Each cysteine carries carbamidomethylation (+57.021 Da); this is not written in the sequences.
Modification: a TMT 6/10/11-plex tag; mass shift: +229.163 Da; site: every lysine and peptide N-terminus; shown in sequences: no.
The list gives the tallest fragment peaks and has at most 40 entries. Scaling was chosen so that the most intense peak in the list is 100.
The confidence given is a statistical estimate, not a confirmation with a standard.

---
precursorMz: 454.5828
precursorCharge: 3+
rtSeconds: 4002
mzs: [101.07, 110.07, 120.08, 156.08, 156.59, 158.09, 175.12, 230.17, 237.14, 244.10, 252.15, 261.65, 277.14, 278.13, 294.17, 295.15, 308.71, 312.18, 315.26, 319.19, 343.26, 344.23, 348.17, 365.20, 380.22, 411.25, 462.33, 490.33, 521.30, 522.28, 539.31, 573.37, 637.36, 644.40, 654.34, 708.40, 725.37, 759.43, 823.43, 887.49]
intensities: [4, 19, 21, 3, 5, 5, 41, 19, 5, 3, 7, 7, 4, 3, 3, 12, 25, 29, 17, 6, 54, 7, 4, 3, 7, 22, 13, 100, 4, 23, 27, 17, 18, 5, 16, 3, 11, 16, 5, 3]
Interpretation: IFM(ox)ADQVHR, probability 0.99
PTMs: oxidation on M3 | Calculated monoisotopic mass: 1360.7124 Da | Precursor error: +10.4 ppm | Intensity explained: 89% | Cleavages seen: 8 of 8 | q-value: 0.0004 | Protein: Polyprenyl synthetase (Dhaf_3364, B8G2N2) | Residues: 74-82 | Protein's organism: Desulfitobacterium hafniense | Observed mass: 1360.727 Da | Peptide ends: one end was not made by the enzyme
Ion assignments: {"Q immonium": 101.07, "H immonium": 110.07, "F immonium": 120.08, "y2++": 156.59, "y1-NH3": 158.09, "y1": 175.12, "whole tag": 230.17, "int VH": 237.14, "int DQ": 244.10, "y4-NH3++": 261.65, "y2-H2O": 294.17, "y2-NH3": 295.15, "y2": 312.18, "a1": 315.26, "b1": 343.26, "int QVH": 365.20, "y3": 411.25, "a2": 462.33, "b2": 490.33, "y4-H2O": 521.30, "y4-NH3": 522.28, "y4": 539.31, "b3-CH4SO": 573.37, "b3": 637.36, "b4-CH4SO": 644.40, "y5": 654.34, "b4": 708.40, "y6": 725.37, "b5-CH4SO": 759.43, "b5": 823.43, "b6-CH4SO": 887.49}

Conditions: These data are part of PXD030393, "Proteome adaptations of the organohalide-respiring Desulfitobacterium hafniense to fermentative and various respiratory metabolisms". Organism(s): Desulfitobacterium hafniense DCB-2. Desulfitobacterium hafniense strain DCB-2 was grown in six conditions (pyruvate fermentation and five respiratory combinations of electron donors: pyruvate, lactate, H2; and acceptors: fumarate, the organohalide 3-chloro-4-hydroxyphenylacetate) to identify proteins linked to each energy metabolism. Triplicate cultures (18 samples) were split over two TMT10plex sets with a pooled bridge channel, each set fractionated into 12 OFF-Gel fractions. Recorded for this sample: strain: DCB-2; material: cells; extract: OFF-Gel peptide fraction; fraction: 10. The peptides result from digestion with trypsin. Tandem mass spectra were obtained on Orbitrap Fusion Lumos by means of HCD fragmentation.